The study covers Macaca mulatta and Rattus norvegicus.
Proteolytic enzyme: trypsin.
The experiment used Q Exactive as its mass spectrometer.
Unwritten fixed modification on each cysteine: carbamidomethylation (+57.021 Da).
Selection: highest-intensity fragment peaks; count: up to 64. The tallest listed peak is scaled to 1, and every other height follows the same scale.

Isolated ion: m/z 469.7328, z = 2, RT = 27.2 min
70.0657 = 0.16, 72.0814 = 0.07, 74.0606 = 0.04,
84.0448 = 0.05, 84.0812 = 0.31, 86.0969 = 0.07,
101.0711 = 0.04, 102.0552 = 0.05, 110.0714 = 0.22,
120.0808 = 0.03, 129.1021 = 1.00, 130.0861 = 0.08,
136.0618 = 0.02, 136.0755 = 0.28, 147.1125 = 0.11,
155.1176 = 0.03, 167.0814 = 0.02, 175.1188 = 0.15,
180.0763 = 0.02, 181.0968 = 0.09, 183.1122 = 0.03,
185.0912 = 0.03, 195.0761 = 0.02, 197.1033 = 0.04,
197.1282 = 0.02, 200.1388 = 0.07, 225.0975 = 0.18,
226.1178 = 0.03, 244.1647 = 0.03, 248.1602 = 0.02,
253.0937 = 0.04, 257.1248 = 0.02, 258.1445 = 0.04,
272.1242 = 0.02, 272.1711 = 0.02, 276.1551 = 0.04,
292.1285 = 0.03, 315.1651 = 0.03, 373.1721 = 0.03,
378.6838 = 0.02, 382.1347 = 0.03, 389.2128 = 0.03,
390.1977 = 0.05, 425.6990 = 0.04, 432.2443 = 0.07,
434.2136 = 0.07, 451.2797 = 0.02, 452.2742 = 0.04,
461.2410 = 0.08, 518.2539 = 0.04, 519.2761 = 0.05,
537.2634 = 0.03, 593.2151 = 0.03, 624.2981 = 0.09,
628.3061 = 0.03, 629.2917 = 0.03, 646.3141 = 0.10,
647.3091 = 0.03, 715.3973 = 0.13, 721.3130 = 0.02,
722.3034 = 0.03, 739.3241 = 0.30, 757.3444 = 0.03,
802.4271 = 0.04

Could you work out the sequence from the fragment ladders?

A precursor at m/z 469.7328 with charge 2+ means a neutral mass of 937.451 Da.

Here is the y series, read from the C-terminus and starting from water plus a proton (19.018):
y1 147.1125: +128.0947 = K
y2 276.1551: +129.0426 = E
y3 390.1977: +114.0426 = N
y4 537.2634: +147.0657 = F
y5 624.2981: +87.0347 = S
y6 739.3241: +115.0260 = D
From the last y ion up to MH+: 199.13 = a gap that could be A + K

b series from the N-terminal end, starting value H+ (1.007):
b2 200.1388: +199.1315 = a gap that could be A + K
b3 315.1651: +115.0263 = D

That gives [gap 199.1315]DSFNEK; these steps do not settle the rest.

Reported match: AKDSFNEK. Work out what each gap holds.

AK accounts for the 199.1315 gap (calc. 199.132).
The whole peptide comes to 937.451 Da, against 937.451 measured.

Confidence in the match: near certain, 99%
Fragment matches: 129.1021 = y1-18; 84.0812 = K-17 immonium; 739.3241 = y6; 147.1125 = y1; 624.2981 = y5; 130.0861 = y1-17; 200.1388 = b2; 434.2136 = y7^2+; 102.0552 = E immonium; 390.1977 = y3; 84.0448 = E-18 immonium; 425.6990 = y7-17^2+; 258.1445 = y2-18; 276.1551 = y2; 537.2634 = y4; 183.1122 = b2-17; 373.1721 = y3-17; 120.0808 = F immonium; 722.3034 = y6-17; 315.1651 = b3; 721.3130 = y6-18
Probably co-isolated: HSPVSPSTK/2 at m/z 470.25, with 225.0975 = b2; 248.1602 = y2; 432.2443 = y4; 519.2761 = y5; 715.3973 = y7; 802.4271 = y8